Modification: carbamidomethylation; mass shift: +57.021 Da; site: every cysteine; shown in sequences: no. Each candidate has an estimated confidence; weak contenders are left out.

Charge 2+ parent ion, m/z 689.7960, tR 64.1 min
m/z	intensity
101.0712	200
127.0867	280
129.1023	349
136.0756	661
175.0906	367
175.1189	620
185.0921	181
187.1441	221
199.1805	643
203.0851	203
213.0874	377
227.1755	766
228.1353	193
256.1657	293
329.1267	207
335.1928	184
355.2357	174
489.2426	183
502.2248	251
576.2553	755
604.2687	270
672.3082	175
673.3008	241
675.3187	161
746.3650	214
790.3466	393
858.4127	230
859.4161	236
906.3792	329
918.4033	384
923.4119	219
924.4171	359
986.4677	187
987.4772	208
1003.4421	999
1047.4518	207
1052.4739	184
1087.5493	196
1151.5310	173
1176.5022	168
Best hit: AMEEGAWDEANR
Certainty: 90%
Modifications: none
Theoretical neutral mass: 1377.5619 Da
Bond coverage: 7 of 11
Protein match: Oxysterol-binding protein (DPMN_100244, A0A9D4LFJ3)
Residues the ladder does not order: A1-M2, G5-A6, E9-N11
Fragment ions:
a2	175.0906
y1	175.1189
b2	203.0851
y4	489.2426
y5	604.2687
y6	790.3466
y8	918.4033
y9	1047.4518
y10	1176.5022

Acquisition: The sample material stems from Dreissena rostriformis bugensis. The sample: material: digestive gland. Peptides were produced with trypsin as the protease. Data acquired on Q Exactive HF-X.